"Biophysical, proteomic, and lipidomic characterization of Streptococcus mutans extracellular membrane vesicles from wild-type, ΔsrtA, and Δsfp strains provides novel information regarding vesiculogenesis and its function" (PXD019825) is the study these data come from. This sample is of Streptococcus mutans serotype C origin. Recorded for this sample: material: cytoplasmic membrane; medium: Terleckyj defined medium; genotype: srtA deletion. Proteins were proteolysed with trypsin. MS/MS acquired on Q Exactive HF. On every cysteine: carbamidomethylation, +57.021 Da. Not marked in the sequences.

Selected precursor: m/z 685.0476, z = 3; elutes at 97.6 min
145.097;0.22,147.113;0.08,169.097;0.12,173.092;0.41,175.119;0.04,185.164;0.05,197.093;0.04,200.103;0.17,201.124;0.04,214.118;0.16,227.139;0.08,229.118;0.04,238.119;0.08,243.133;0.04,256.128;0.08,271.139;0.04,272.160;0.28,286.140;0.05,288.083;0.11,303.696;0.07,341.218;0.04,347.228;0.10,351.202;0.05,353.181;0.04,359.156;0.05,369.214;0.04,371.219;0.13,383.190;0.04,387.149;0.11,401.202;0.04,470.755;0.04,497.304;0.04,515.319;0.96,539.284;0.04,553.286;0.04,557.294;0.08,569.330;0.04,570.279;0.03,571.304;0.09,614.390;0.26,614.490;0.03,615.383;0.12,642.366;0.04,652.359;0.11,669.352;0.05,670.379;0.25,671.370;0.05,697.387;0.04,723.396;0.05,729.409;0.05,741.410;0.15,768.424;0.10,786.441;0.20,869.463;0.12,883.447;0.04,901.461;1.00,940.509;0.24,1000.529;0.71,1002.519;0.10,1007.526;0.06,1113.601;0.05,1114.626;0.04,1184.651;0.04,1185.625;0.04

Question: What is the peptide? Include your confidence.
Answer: TAVVEGLAQAIVN[Deamidated]GDVPASIK (confident, 98%)

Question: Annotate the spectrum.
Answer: 145.097 a(2), 147.113 y(1), 169.097 int PA, 173.092 b(2), 200.103 int AQ, 201.124 y(4)-NH3 2+, 229.118 int VE, 238.119 int PAS-H2O, 256.128 int PAS, 271.139 int AQA, 272.160 b(3), 286.140 int VEG, 288.083 int N[Deamidated]GD, 347.228 y(3), 369.214 int PASI, 383.190 int DVPA, 387.149 int VN[Deamidated]GD, 497.304 y(5)-H2O, 515.319 y(5), 539.284 b(6)-H2O, 557.294 b(6), 614.390 y(6), 652.359 b(7)-H2O, 670.379 b(7), 723.396 b(8)-H2O, 729.409 y(7), 741.410 b(8), 768.424 y(8)-H2O, 786.441 y(8), 869.463 b(9), 883.447 y(9)-H2O, 901.461 y(9), 940.509 b(10), 1000.529 y(10), 1113.601 y(11), 1184.651 y(12)

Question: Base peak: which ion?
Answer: m/z 901.461 represents y(9), namely the last 9 residues (NGDVPASIK), charge 1+.